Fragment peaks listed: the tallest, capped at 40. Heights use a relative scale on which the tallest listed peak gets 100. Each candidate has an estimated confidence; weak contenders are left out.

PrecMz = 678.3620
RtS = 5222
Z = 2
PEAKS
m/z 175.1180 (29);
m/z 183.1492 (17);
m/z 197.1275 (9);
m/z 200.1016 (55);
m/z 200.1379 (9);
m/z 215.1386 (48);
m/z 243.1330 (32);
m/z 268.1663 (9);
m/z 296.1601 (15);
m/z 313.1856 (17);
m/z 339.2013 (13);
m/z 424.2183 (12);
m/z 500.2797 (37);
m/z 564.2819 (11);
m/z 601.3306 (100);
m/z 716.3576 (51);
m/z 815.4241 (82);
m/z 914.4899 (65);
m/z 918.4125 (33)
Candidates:
1) ELAQVVDTPVER, confident
Intensity explained: 86% | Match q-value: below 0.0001 | Protein: Translation initiation factor IF-2 (infB, Q9HV55) | Taxon: Pseudomonas aeruginosa | Neutral mass: 1354.709 Da | Stretches of unproven order: E1-L2, A3-Q4, P9-E11
Interpreted peaks:
y5: 601.33
y7: 815.42
y8: 914.49
internal-AQ: 200.10
y6: 716.36
a2: 215.14
y4: 500.28
b2: 243.13
y1: 175.12
internal-LAQ: 313.19
b3-H2O: 296.16
b4-H2O: 424.22
internal-PV: 197.13

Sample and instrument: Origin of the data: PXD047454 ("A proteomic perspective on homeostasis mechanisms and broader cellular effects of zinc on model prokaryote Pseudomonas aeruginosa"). Organism: Pseudomonas aeruginosa PAO1. Cell pellets lysed in HEPES/SDS, benzonase, DTT/iodoacetamide, magnetic bead (SP3-like) clean-up, trypsin digestion; C18 nanoLC 240-min gradient on Q Exactive, DDA top10 and DIA 24 m/z windows. The sample: material: cells; medium: M9 minimal medium; time: 16 h (mid-log phase). Peptides were produced with trypsin as the protease. The peptides were measured on Q Exactive.